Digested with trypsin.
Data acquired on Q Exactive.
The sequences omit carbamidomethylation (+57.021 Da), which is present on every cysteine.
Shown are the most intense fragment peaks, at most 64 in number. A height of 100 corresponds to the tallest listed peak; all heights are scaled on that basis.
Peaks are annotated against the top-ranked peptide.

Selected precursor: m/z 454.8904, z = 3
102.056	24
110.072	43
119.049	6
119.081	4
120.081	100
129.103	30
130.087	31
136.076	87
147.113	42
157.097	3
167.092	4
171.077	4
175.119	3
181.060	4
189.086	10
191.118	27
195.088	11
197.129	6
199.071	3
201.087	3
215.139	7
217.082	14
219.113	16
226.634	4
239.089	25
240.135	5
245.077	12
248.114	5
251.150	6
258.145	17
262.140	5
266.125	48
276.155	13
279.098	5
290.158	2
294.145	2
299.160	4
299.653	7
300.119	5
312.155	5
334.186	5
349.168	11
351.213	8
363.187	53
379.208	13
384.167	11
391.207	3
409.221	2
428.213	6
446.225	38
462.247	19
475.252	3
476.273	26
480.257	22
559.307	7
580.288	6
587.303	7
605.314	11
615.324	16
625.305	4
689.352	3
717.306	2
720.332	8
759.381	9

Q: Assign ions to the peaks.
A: y1 at 147.11, y2 at 276.16, y3 at 363.19, y4 at 476.27, y5 at 605.31, b3 at 266.13, b4 at 379.21, b5 at 480.26, y1-18 at 129.10, y1-17 at 130.09, y2-18 at 258.15, y5-18 at 587.30, b3-18 at 248.11, b5-18 at 462.25, b6-18 at 625.31, a4 at 351.21, internal GH-28 at 167.09, internal SE-28 at 189.09, internal GH at 195.09, internal LT-18 at 197.13, internal SE-18 at 199.07, internal LT at 215.14, internal SE at 217.08, internal DE at 245.08, internal HL at 251.15, internal YD at 279.10, internal GHLT at 409.22, imm. E at 102.06, imm. H at 110.07, imm. Y at 136.08

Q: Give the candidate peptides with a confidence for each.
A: AGHLTYDELSEK
P(correct): 99%
Alternatives: none

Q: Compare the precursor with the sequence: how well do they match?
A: By calculation the m/z is 454.8894, which means an error of +2.2 ppm.

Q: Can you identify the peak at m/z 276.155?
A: m/z 276.155 = y2; the last 2 residues (EK), charge 1+.